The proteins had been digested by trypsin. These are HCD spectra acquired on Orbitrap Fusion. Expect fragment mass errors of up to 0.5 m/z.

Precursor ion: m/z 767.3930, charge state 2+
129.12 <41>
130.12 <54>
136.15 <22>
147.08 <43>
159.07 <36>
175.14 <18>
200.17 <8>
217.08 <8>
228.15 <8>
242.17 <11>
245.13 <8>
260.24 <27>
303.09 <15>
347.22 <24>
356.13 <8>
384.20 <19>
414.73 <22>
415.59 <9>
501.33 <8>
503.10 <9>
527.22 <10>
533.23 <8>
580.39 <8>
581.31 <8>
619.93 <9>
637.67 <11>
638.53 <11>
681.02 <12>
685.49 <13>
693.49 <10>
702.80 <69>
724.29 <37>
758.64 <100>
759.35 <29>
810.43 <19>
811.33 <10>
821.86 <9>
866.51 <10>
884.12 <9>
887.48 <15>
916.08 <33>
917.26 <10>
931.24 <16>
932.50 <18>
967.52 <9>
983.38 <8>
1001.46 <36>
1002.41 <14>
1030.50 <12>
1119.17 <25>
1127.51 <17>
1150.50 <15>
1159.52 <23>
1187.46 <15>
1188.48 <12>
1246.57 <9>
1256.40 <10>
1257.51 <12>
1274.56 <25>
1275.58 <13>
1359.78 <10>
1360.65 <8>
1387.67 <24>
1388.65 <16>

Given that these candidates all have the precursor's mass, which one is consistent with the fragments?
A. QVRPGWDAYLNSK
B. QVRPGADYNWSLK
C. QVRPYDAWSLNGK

Which one? B, QVRPGADYNWSLK.

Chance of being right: 0.98
Peak identities:
758.64  precursor-H2O++
130.12  y1-NH3
147.08  y1
129.12  y1-H2O
724.29  b7
159.07  Imm-W
1001.46  b9
260.24  y2
1274.56  b11
1387.67  b12
347.22  y3
1159.52  a10
136.15  Imm-Y
384.20  b3
810.43  y6
887.48  b8
1150.50  y10
1187.46  b10
1002.41  b9 isotope
1275.58  b11 isotope
1257.51  b11-NH3
1188.48  b10 isotope
242.17  y2-H2O
527.22  y9++
811.33  y6 isotope
1246.57  a11
533.23  y4
581.31  a6
356.13  a3
200.17  a2
501.33  b9++
983.38  b9-H2O
228.15  b2